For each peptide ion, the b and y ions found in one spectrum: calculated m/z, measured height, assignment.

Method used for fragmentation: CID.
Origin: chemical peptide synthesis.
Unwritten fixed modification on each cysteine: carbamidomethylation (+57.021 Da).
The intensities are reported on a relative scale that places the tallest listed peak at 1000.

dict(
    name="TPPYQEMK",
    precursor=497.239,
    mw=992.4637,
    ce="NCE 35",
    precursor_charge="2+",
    x=[199.1077,278.1533,296.1605,398.1889,407.1959,446.7153,459.2238,535.2545,698.3178,716.3250,795.3705,847.3655],
    int=[200,150,10,580,10,560,10,20,60,120,1000,30],
    ann=["b2","y2","b3","y6^2","y3","y7^2","b4","y4","y5","b6","y6","b7"]
)

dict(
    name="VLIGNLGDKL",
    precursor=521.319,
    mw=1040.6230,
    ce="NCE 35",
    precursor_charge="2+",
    x=[213.1598,260.1969,273.1683,326.2438,358.7005,375.2238,383.2653,415.2425,432.2453,455.7715,471.7846,497.3082,545.3293,610.3923,659.3723,667.4138,716.3937,782.4407,829.4778,910.5356,942.5618],
    int=[390,90,10,80,30,20,60,300,180,400,130,130,130,80,150,20,510,90,1000,120,20],
    ann=["b2","y2","y5^2","b3","y7^2","y3","b4","y8^2","y4","b9^2","y9^2","b5","y5","b6","y6","b7","y7","b8","y8","b9","y9"]
)

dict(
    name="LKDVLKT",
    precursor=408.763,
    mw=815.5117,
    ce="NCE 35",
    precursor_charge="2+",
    x=[120.0655,230.6601,242.1863,248.1605,349.2340,352.2211,357.2133,361.2445,456.2816,460.3130,569.3657,575.3399,697.4607,703.4349],
    int=[60,10,330,120,300,210,180,110,130,110,480,1000,400,80],
    ann=["y1","y4^2","b2","y2","b6^2","y6^2","b3","y3","b4","y4","b5","y5","b6","y6"]
)

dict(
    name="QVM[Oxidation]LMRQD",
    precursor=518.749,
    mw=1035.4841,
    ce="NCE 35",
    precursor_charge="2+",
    x=[228.1343,262.1034,375.1697,405.1859,418.2045,452.2306,454.7201,488.2537,549.2449,619.2942,662.3290,775.3953,809.3644],
    int=[56,56,111,222,1000,333,167,111,389,56,278,56,222],
    ann=["b2","y2","b3","y6^2","y3","b7^2","y7^2","b4","y4","b5","y5","b6","y6"]
)

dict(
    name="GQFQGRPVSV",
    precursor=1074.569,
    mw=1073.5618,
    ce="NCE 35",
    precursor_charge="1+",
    x=[333.1557,401.2395,461.2143,518.2358,614.3621,674.3369,742.4206,870.4581,889.4890,957.4901],
    int=[29,88,59,59,88,1000,59,118,88,323],
    ann=["b3","y4","b4","b5","y6","b6","y7","b8","y8","b9"]
)

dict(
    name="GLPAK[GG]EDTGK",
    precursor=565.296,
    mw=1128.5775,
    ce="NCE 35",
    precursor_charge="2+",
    x=[305.1819,480.2433,536.7853,549.2515,710.3832,791.3893,825.4101,959.4792],
    int=[20,1000,10,40,10,20,10,40],
    ann=["y3","y8^2","y9^2","y5","b6","y6","b7","y8"]
)

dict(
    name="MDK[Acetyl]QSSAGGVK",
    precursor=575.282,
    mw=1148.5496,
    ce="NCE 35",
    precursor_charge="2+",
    x=[246.1812,247.0747,303.2027,360.2242,417.1802,431.2613,452.2484,502.2293,509.7618,518.2933,545.2388,605.3253,632.2708,719.3029,733.3839,790.3400,847.3615,903.4894,904.3829,1003.4513,1018.5164],
    int=[30,60,50,210,640,140,930,10,280,310,310,1000,90,30,710,50,20,220,70,150,140],
    ann=["y2","b2","y3","y4","b3","y5","y9^2","b10^2","y10^2","y6","b4","y7","b5","b6","y8","b7","b8","y9","b9","b10","y10"]
)

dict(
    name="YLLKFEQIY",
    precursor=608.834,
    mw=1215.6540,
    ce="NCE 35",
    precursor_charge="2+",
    x=[182.0812,259.6705,277.1547,295.1652,390.2387,414.2185,423.2238,461.7553,470.7606,518.3337,527.3026,552.2664,665.4021,699.3348,794.4447,827.4298,922.5033,940.5139,1035.5874],
    int=[150,20,230,230,150,80,110,320,80,1000,30,260,70,80,190,280,710,480,720],
    ann=["y1","b4^2","b2","y2","b3","y6^2","y3","b7^2","y7^2","b4","y8^2","y4","b5","y5","b6","y6","b7","y7","b8"]
)

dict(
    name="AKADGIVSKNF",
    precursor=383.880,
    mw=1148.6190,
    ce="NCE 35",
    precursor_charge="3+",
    x=[166.0863,200.1394,248.1317,271.1765,278.6581,280.1292,297.6659,328.1923,354.2080,371.7083,408.2242,435.7558,443.2249,475.7507,492.7773,495.2562,556.3090,594.3246,655.3774],
    int=[100,20,100,30,230,20,1000,570,30,160,90,20,70,30,130,920,850,440,60],
    ann=["y1","b2","y4^2","b3","b6^2","y2","y5^2","b7^2","y6^2","b8^2","y3","b9^2","b5","y9^2","b10^2","y4","b6","y5","b7"]
)

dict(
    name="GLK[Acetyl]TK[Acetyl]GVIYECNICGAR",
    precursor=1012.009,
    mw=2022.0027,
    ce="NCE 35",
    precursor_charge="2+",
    x=[303.1775,341.2183,441.2764,442.2660,463.2082,490.2079,522.8080,571.7395,576.2922,587.3293,612.3715,628.2816,667.3447,669.3930,677.8157,690.3351,706.3265,724.3661,768.4614,780.9081,791.3793,841.9031,850.3658,860.9235,881.5455,889.4342,924.9528,926.9559,979.4084,983.4979,1044.6088,1142.4717,1173.6514,1255.5558,1333.6820,1354.6243,1411.6456,1447.7250,1560.8091,1581.7512,1682.7988,1720.8397,1848.8983],
    int=[40,70,20,60,230,10,30,10,100,30,120,20,30,60,20,150,30,30,250,30,60,90,340,30,420,50,20,260,620,120,160,1000,140,810,70,100,470,40,140,70,120,60,60],
    ann=["y3","b3","b8^2","b4","y4","y8^2","b9^2","y9^2","y5","b10^2","b5","y10^2","b11^2","b6","y11^2","y6","y12^2","b12^2","b7","b13^2","y13^2","y14^2","y7","b14^2","b8","b15^2","b16^2","y15^2","y8","y16^2","b9","y9","b10","y10","b11","y11","y12","b12","b13","y13","y14","b14","b16"]
)

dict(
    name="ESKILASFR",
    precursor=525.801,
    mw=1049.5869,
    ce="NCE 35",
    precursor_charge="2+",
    x=[175.1190,322.1874,345.1768,409.2194,417.7634,458.2609,461.2794,480.2565,571.3450,593.3406,642.3821,706.4246,834.5196,876.4825],
    int=[30,60,80,300,370,190,480,510,60,1000,30,590,30,10],
    ann=["y1","y2","b3","y3","y7^2","b4","y8^2","y4","b5","y5","b6","y6","y7","b8"]
)